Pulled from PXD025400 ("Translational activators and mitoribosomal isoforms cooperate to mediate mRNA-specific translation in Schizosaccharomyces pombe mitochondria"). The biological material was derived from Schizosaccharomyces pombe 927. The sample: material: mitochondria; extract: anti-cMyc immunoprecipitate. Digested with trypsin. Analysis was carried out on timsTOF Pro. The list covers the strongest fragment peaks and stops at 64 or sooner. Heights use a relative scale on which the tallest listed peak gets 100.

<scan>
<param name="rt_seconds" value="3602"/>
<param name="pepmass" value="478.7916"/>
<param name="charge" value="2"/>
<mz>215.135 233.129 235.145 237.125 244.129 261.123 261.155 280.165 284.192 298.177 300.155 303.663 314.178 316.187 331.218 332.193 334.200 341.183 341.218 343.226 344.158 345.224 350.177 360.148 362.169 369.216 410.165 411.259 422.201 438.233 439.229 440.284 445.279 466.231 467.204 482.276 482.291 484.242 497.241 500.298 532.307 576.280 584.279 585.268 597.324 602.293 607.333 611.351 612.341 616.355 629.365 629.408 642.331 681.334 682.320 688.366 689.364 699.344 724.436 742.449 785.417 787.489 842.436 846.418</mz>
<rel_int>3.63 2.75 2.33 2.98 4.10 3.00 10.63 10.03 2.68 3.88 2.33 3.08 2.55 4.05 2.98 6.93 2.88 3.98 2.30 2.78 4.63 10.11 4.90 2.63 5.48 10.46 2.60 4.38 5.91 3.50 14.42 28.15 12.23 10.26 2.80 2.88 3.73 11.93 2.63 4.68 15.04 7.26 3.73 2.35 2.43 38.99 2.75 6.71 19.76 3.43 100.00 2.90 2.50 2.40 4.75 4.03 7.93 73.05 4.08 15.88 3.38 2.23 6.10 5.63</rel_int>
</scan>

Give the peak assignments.
215.135: b2+, 244.129: y2-NH3+, 261.155: y2+, 280.165: internal-IPS-H2O, 298.177: internal-IPS, 332.193: y3+, 369.216: internal-PSLA, 411.259: internal-LIPS, 445.279: y4+, 532.307: y5+, 611.351: y6-H2O+, 612.341: y6-NH3+, 629.365: y6+, 724.436: y7-H2O+, 742.449: y7+

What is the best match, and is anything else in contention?
TLIPSLANK, secure

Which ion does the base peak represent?
m/z 629.365: y6+, the last 6 residues (PSLANK), charge 1+.